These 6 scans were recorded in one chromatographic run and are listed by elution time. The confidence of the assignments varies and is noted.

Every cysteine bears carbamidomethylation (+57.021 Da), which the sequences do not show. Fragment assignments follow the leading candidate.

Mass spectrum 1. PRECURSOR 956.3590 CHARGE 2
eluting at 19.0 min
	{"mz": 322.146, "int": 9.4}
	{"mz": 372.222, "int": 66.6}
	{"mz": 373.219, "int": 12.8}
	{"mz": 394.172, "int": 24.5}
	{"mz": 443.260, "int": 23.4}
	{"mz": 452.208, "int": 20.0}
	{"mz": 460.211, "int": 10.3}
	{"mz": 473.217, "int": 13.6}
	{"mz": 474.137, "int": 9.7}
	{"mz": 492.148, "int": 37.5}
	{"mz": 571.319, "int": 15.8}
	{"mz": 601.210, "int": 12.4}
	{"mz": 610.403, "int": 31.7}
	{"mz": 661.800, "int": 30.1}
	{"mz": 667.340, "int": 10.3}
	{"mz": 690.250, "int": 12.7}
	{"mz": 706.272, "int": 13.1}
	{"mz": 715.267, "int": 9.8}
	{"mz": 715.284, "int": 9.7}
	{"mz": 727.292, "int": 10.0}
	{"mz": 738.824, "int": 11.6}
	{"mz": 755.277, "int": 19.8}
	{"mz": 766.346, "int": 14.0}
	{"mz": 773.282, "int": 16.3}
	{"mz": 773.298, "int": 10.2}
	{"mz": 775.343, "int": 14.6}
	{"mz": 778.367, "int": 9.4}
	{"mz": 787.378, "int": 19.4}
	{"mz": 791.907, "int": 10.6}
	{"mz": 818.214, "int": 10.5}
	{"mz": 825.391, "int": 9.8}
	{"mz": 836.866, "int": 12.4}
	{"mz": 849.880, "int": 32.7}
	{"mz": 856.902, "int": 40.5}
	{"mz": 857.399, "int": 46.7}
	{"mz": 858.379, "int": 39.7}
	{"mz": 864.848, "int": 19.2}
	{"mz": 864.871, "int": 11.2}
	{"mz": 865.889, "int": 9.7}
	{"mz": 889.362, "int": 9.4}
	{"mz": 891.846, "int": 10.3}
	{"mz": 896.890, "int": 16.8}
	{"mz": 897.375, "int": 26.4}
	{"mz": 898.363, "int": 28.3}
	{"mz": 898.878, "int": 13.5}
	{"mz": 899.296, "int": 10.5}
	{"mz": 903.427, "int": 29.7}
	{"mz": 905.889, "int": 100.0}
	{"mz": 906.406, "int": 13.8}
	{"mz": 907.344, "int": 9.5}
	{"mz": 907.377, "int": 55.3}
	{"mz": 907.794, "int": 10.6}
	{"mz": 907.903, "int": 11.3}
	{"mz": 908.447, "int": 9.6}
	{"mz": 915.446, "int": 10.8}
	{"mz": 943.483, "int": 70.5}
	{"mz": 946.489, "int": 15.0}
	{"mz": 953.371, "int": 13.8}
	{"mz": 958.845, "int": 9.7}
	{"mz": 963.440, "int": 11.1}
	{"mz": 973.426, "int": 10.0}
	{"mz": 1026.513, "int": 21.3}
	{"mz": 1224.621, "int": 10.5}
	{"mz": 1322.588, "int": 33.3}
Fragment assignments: -
Potential peptides: no reliable match
Measured neutral mass: 1910.703 Da

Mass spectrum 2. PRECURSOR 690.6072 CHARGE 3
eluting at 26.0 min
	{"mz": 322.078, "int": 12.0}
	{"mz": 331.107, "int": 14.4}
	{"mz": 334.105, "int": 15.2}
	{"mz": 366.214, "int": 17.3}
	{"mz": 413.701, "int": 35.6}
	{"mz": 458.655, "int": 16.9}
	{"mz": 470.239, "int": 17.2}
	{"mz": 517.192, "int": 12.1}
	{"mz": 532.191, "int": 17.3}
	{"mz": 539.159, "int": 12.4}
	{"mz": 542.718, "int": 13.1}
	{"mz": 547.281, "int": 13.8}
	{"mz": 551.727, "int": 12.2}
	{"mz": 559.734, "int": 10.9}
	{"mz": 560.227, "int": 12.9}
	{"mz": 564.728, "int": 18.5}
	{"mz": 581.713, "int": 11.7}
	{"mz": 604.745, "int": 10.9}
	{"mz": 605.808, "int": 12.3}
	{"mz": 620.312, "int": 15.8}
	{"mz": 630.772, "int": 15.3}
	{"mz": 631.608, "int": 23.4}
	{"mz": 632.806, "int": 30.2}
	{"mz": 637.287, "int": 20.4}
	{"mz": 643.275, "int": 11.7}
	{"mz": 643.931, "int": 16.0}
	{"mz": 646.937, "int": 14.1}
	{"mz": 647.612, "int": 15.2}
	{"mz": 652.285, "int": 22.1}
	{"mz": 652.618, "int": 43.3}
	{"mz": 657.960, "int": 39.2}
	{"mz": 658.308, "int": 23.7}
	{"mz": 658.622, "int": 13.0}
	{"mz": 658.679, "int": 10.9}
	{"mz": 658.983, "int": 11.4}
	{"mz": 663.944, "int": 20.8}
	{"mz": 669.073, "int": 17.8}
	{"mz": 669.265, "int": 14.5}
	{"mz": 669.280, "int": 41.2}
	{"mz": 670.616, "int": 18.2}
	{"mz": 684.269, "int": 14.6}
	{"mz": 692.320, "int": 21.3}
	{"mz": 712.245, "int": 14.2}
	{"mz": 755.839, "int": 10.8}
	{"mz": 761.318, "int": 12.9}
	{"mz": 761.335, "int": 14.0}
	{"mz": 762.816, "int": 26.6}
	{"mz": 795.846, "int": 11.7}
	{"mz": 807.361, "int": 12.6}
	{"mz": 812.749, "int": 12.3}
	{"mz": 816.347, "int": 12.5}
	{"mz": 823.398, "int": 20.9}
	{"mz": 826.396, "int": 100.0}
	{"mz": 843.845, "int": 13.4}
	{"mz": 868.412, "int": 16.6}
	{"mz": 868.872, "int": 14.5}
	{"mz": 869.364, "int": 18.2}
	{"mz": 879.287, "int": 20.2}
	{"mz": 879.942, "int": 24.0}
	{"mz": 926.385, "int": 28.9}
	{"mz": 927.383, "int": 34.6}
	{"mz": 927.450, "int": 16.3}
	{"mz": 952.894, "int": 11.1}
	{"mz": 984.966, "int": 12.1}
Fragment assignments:
mz,ion
826.396,y7
669.280,precursor-CH4SO^3+
657.960,precursor-H3PO4^3+
413.701,y7^2+
926.385,y16^2+
658.308,y5
652.285,internal PAHMQS
879.287,b8-H3PO4
470.239,y8^2+
630.772,y11^2+
334.105,b3
868.872,y15^2+
547.281,y10^2+
761.318,y13^2+
816.347,y14-H2O^2+
322.078,internal S(ph)PG
952.894,y17-H2O^2+
Potential peptides:
* M(ox)ADSQCTS(ph)PGIPAHMQSR	about even, 60%
* M(ox)ADSQCT(ph)SPGIPAHMQSR	less likely, 10%
Measured neutral mass: 2068.800 Da

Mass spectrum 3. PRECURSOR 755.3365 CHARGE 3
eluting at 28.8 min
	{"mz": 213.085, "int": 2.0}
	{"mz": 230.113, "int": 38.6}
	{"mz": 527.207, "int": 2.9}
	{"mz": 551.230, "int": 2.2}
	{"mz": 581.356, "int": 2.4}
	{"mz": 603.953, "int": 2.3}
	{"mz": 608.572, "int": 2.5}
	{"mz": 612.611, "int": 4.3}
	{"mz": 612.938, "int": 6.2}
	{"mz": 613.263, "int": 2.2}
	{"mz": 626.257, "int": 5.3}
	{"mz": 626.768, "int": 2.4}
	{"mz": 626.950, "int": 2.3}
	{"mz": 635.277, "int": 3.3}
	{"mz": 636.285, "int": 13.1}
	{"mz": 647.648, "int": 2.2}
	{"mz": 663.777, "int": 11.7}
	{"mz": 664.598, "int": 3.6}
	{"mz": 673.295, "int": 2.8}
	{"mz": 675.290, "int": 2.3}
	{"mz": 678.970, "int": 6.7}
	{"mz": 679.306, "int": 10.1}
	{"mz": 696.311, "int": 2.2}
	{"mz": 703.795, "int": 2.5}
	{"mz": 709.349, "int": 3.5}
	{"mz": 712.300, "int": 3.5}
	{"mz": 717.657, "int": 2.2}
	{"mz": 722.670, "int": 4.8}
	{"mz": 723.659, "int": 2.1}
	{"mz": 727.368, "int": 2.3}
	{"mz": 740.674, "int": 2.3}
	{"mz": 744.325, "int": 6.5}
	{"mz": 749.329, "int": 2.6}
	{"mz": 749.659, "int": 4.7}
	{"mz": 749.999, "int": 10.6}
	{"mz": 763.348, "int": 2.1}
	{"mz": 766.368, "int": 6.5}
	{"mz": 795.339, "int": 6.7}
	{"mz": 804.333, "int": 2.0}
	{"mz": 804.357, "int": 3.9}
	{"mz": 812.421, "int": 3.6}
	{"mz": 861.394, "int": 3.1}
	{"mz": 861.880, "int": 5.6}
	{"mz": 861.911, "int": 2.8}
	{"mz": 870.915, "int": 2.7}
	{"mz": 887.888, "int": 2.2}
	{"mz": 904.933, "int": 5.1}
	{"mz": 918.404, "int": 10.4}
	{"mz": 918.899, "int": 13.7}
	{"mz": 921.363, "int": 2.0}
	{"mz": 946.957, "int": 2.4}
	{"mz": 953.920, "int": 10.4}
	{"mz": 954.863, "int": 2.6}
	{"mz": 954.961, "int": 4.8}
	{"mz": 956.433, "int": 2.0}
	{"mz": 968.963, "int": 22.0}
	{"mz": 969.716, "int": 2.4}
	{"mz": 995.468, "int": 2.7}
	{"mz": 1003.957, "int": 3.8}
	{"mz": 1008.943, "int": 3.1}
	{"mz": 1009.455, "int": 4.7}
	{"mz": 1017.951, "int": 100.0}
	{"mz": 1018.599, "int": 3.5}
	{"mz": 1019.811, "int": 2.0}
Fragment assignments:
mz,ion
1017.951,b18^2+
230.113,y2
968.963,b18-H3PO4^2+
918.899,b16^2+ iso1
663.777,b11^2+
749.999,precursor-NH3^3+ iso1
918.404,b16^2+
953.920,b17^2+
795.339,b14-H2O^2+
626.257,b10-H2O^2+
904.933,b17-H3PO4^2+
722.670,precursor-H3PO4^3+
749.659,precursor-NH3^3+
1009.455,b18-NH3^2+
804.357,b14^2+
712.300,b12^2+
635.277,b10^2+
1008.943,b18-H2O^2+
527.207,y5-NH3
995.468,y10
749.329,precursor-H2O^3+
703.795,b12-NH3^2+
626.768,b10-NH3^2+
213.085,y2-NH3
Potential peptides:
* RQLSHDHES(ph)VGPPSLDAQPN	about even, 55%
* RQLS(ph)HDHESVGPPSLDAQPN	less likely, 10%
* RQLSHDHESVGPPS(ph)LDAQPN	less likely, 10%
Measured neutral mass: 2262.988 Da

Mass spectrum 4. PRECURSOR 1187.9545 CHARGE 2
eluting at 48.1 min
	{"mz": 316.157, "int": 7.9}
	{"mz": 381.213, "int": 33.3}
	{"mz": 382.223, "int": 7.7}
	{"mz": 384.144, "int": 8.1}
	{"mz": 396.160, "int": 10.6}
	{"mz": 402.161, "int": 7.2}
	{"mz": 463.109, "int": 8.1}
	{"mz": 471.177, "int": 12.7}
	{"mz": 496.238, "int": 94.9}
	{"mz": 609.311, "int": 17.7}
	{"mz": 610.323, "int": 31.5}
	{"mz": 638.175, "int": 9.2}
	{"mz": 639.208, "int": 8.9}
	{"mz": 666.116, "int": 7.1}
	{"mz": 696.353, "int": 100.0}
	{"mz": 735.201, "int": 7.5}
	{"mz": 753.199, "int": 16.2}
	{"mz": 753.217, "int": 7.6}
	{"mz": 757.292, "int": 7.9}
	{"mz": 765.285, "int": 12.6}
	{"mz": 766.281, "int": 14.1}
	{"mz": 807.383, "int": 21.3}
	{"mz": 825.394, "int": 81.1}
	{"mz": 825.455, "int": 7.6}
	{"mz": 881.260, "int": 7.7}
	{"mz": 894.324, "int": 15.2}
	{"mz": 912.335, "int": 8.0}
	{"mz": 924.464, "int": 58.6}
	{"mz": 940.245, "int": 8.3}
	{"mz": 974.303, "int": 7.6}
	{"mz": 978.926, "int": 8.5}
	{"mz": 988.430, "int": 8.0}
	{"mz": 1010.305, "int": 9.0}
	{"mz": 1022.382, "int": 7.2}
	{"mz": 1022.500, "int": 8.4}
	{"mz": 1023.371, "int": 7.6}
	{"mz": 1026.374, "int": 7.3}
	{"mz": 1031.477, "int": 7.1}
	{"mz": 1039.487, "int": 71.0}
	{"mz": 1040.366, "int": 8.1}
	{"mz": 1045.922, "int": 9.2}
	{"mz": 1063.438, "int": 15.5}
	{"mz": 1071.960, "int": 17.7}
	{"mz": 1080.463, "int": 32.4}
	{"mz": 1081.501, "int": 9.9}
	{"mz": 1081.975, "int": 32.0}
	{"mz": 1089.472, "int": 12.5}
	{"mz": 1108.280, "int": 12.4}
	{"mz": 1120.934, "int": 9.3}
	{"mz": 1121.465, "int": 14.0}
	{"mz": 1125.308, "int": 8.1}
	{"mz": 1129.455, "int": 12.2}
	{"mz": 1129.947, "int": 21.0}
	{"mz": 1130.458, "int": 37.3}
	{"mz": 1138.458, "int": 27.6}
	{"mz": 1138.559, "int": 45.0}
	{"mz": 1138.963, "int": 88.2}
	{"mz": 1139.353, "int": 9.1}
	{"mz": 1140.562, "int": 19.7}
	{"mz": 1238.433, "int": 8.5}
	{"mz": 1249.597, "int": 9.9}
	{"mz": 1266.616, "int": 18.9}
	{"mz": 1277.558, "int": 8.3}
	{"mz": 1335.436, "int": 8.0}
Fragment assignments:
mz,ion
696.353,y6
496.238,y4
1138.963,precursor-H3PO4^2+ iso1
825.394,y7
1039.487,y9
924.464,y8
1138.559,y10
381.213,y3
1138.458,precursor-H3PO4^2+
807.383,y7-H2O
1266.616,y11
471.177,b5-H3PO4
1108.280,b9
1249.597,y11-NH3
638.175,b6-H3PO4
1045.922,y18-H3PO4^2+
1010.305,b9-H3PO4
881.260,b8-H3PO4
402.161,b4
Potential peptides:
* GQESS(ph)S(ph)DQEQVDVESIDFSK at M+1	more likely than not, 80%
* GQES(ph)SS(ph)DQEQVDVESIDFSK at M+1	less likely, 15%
Measured neutral mass: 2373.894 Da (M+1 peak)

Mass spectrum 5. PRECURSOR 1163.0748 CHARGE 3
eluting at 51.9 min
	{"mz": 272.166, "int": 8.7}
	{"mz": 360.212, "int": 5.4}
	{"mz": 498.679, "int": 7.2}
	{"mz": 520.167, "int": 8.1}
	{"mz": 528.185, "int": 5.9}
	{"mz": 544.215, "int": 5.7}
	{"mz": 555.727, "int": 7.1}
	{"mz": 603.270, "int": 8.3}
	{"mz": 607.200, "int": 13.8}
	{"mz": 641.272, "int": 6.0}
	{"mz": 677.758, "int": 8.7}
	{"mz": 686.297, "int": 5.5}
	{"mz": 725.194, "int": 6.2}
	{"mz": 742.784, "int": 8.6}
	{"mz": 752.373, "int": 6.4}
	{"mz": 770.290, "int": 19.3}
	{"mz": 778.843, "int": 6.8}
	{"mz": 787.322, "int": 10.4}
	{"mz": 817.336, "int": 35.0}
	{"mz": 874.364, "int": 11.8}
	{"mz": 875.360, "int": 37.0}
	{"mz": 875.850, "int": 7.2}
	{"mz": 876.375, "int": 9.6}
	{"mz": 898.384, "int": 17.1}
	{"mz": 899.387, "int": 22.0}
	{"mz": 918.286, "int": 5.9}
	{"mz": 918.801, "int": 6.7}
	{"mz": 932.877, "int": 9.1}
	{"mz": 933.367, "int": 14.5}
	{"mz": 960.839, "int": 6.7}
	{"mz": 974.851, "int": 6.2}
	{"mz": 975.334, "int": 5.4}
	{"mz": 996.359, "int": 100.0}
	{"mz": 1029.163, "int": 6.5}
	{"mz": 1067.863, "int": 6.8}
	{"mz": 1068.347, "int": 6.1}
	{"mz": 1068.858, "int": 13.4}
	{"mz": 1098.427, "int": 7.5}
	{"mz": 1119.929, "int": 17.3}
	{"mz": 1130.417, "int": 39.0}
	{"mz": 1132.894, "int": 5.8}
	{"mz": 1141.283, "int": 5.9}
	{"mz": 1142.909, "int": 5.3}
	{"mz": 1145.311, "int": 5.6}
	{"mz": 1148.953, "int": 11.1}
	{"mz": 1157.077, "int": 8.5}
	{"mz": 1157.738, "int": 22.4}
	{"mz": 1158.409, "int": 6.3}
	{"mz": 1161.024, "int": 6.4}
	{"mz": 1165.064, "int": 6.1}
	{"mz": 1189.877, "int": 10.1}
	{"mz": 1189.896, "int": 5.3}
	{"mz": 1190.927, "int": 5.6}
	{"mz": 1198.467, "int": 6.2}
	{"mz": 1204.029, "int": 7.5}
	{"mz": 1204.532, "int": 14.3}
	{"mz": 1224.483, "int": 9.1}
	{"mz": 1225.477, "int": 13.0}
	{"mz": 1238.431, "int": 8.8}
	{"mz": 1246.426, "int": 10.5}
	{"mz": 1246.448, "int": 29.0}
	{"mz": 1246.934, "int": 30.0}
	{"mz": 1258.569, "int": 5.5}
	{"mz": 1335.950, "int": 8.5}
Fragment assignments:
mz,ion
996.359,y8
1130.417,precursor-H3PO4^3+
875.360,y15^2+
817.336,b7
770.290,y13^2+
898.384,y8-H3PO4
607.200,b5
1225.477,y10 iso1
874.364,b8
932.877,y16^2+
1224.483,y10
1157.077,precursor-H2O^3+
1335.950,y24^2+
603.270,y5
520.167,b4
498.679,y8^2+
1158.409,y20-NH3^2+
725.194,internal PS(ph)EEDS
641.272,internal PLGEED
Potential peptides:
* M(ox)QEDSPLGGGS(ph)S(ph)GEDDPLGEEDLPS(ph)EEDSPR	about even, 50%
* M(ox)QEDSPLGGGS(ph)S(ph)GEDDPLGEEDLPSEEDS(ph)PR	less likely, 35%
Measured neutral mass: 3486.203 Da

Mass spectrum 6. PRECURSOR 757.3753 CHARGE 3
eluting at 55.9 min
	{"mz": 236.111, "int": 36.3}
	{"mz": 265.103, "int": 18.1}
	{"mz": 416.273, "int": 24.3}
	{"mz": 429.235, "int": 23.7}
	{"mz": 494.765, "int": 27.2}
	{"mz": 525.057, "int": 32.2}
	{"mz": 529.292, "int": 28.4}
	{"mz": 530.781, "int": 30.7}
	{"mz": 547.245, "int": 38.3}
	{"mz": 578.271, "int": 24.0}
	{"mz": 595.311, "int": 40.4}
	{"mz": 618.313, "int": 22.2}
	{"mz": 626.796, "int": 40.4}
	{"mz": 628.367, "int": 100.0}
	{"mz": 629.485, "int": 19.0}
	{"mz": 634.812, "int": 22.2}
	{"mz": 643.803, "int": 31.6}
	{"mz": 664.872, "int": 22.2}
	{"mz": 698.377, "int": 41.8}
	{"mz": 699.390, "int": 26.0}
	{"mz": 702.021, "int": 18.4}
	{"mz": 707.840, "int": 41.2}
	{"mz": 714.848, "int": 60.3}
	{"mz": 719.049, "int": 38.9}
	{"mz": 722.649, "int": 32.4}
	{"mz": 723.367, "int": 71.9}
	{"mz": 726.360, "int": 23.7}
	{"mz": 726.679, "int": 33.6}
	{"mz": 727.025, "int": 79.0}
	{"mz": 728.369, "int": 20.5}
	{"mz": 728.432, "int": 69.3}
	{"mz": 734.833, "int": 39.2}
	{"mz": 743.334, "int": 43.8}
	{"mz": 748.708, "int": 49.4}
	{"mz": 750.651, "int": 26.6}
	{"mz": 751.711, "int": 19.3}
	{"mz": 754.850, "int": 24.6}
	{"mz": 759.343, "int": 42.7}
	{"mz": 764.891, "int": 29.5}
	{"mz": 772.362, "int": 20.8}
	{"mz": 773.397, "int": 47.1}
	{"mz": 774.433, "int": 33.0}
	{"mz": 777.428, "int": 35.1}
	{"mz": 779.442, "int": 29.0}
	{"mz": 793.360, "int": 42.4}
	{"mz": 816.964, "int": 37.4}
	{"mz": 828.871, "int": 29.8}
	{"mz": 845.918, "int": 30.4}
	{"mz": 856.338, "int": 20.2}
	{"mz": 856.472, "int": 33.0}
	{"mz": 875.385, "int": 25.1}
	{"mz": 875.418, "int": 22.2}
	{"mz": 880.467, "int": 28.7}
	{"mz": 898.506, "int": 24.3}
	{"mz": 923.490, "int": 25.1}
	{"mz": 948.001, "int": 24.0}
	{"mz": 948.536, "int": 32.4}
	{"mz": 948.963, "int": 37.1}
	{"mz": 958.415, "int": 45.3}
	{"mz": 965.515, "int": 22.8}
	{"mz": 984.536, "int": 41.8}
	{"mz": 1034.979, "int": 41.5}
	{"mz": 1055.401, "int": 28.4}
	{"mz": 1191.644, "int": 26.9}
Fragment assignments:
mz,ion
628.367,y6
723.367,b14-H3PO4^2+
698.377,y13^2+
984.536,y9
707.840,b13^2+
595.311,b6
777.428,b8-H3PO4
856.472,y8
643.803,b12^2+
529.292,y5
494.765,b10-H3PO4^2+
578.271,b11-H2O^2+
634.812,b12-H2O^2+
875.418,b8
772.362,b14^2+
751.711,precursor-NH3^3+
Potential peptides:
* HGISTVS(ph)LPNSLQEVVDPLGK	more likely than not, 65%
Measured neutral mass: 2269.104 Da

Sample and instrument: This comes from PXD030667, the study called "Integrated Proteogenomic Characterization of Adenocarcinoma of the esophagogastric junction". Organism of origin: Homo sapiens. Proteolysis was carried out with trypsin. Source instrument: autoflex.